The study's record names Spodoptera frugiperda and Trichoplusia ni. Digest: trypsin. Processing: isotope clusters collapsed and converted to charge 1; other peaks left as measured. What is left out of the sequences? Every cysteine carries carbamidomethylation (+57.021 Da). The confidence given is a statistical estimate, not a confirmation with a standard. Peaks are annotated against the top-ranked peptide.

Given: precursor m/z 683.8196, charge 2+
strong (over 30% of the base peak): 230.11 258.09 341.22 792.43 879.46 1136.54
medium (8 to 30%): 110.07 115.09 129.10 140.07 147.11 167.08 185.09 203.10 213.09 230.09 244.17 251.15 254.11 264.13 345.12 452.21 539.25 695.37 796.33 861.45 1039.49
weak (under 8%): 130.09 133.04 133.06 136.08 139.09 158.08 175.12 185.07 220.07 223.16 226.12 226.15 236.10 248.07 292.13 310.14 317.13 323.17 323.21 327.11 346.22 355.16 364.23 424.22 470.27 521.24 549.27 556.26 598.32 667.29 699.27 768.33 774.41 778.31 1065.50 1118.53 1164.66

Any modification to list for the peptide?
Modifications to report: none.

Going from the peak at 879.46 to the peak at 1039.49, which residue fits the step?
For a gap of 160.03, the match is cysteine (C) with carbamidomethylation, with residue mass 160.03.

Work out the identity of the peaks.
147.11  y1
244.17  y2
341.22  y3
470.27  y4
598.32  y5
695.37  y6
792.43  y7
879.46  y8
1039.49  y9
1136.54  y10
129.10  y1-H2O
130.09  y1-NH3
226.15  y2-H2O
323.21  y3-H2O
774.41  y7-H2O
861.45  y8-H2O
1118.53  y10-H2O
213.09  b2-H2O
310.14  b3-H2O
203.10  a2
167.08  int(SP-H2O)
185.09  int(SP)
220.07  int(CS-CO)
226.12  int(PQ)
230.09  int(PC-CO)
248.07  int(CS)
258.09  int(PC)
323.17  int(PPQ)
327.11  int(PCS-H2O)
345.12  int(PCS)
355.16  int(PQE)
452.21  int(PPQE)
549.27  int(PPQEP)
667.29  int(PCSPPQ)
133.04  immonium C(cam)

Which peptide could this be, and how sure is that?
  ETPCSPPQEPPK, 0.99